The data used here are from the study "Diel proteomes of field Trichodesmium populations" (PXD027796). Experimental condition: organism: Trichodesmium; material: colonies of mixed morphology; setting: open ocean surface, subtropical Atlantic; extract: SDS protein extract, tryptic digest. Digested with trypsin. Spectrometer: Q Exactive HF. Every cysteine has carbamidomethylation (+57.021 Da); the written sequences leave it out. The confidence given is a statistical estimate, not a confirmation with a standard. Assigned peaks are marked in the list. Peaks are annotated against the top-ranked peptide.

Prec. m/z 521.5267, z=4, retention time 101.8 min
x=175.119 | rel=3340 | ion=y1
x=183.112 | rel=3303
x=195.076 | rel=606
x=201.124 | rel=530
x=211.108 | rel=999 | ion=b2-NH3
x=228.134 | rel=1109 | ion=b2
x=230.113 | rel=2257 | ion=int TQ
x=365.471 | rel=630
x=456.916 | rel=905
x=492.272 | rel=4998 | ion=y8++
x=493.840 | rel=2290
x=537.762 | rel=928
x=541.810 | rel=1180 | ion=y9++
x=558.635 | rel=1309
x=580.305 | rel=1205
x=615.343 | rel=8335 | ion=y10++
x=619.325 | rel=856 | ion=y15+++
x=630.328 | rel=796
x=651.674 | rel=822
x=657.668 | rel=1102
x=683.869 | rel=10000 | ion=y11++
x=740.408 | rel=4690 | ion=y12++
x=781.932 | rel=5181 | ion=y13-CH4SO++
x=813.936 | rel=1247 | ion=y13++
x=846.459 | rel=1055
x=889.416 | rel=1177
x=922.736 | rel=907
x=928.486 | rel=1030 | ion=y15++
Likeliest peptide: LNTQM[+15.9949]IHFVPRDNVVQR (99%)
Modified residues: oxidation on M5
Calculated mass: 2082.0793 Da
Backbone bonds with an ion: 8 of 16
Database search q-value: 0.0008
Residues the ladder does not order: L1-N2, T3-Q4, P10-Q16